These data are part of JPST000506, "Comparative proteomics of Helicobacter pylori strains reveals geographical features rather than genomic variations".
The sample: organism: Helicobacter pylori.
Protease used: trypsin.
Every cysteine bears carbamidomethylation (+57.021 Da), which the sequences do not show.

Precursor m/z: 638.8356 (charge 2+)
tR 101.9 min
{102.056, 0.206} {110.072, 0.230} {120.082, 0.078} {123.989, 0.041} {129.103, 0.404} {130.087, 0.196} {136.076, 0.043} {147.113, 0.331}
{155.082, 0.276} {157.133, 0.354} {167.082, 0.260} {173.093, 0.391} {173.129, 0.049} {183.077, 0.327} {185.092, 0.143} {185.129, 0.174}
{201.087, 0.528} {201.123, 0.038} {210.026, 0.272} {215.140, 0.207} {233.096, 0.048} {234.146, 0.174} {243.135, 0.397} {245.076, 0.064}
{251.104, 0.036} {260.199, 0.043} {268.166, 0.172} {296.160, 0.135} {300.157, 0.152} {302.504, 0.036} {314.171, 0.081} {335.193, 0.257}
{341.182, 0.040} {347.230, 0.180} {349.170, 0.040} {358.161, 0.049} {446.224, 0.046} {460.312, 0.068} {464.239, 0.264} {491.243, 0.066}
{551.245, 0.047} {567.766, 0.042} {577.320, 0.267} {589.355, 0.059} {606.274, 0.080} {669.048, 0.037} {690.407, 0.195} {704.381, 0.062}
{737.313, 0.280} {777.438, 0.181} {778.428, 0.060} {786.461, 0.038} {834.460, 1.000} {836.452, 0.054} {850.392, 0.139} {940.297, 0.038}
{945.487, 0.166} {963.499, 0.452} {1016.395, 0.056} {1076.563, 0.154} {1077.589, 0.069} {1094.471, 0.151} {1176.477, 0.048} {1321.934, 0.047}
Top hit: EALEGSLLETSK
Probability: 0.99
Modified residues: none
Formula: C54H93N13O22
Monoisotopic mass: 1275.6558 Da
Taxon: Helicobacter pylori
Neutral mass: 1275.657 Da
Order not fixed by the main ion series: E1-A2
Peak assignments: {"y1": 147.11, "y2": 234.15, "y3": 335.19, "y4": 464.24, "y5": 577.32, "y6": 690.41, "y7": 777.44, "y8": 834.46, "y9": 963.50, "b2": 201.09, "b3": 314.17, "y1-18": 129.10, "y1-17": 130.09, "y4-18": 446.22, "y9-18": 945.49, "b2-18": 183.08, "b3-18": 296.16, "a1": 102.06, "a2": 173.09, "int AL-28": 157.13, "int SL-28": 173.13, "int AL": 185.13, "int SL": 201.12, "int LE-28": 215.14, "int LE": 243.14, "int LEG": 300.16}